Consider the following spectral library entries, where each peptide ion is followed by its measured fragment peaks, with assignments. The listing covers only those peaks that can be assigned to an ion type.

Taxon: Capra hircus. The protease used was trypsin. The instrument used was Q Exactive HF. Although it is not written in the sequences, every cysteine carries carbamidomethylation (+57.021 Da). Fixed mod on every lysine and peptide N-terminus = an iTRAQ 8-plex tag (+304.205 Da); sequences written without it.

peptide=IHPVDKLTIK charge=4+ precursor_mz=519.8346
110.07 1.000 (imm(H)) | 278.18 0.120 (b2^2+) | 312.15 0.113 (internal PVD) | 376.25 0.050 (b4^2+) | 390.30 0.111 (a1) | 418.29 0.660 (b1) |
433.60 0.039 (b6^3+) | 433.75 0.033 (b5^2+) | 451.31 0.296 (y1) | 527.36 0.094 (a2) | 555.35 0.194 (b2) | 564.40 0.100 (y2) |
663.43 0.039 (y6^2+) | 665.45 0.100 (y3) | 744.45 0.033 (internal PVDK)
Confidence: 99%